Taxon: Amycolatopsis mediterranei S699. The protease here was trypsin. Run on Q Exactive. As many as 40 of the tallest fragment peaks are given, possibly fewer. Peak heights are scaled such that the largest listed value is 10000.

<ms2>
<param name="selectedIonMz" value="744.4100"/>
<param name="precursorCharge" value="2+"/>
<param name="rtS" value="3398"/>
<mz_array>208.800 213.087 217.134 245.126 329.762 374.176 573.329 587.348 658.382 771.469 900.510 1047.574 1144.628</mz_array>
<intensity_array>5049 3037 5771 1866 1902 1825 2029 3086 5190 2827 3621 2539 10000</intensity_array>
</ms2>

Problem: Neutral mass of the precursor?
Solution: By the relation M = (m/z − 1.00728) × 2, M is 1486.805 Da.

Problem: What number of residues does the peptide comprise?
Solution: It has 13 residues.

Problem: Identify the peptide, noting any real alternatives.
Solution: ETLPFELAAEVLR (0.99)

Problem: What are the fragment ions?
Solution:
213.087: b2-H2O
217.134: internal PF-CO
245.126: internal PF
587.348: y5
658.382: y6
771.469: y7
900.510: y8
1047.574: y9
1144.628: y10

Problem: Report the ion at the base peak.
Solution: m/z 1144.628 is y10: the last 10 residues (PFELAAEVLR), charge 1+.

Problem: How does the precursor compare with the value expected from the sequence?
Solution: The deviation from the calculated m/z of 744.4088 is +1.5 ppm.

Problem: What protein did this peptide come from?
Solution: Selenide, water dikinase (selD, A0A9R0UAF8), residues 111 to 123.

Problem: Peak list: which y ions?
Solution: y5, y6, y7, y8, y9 and y10.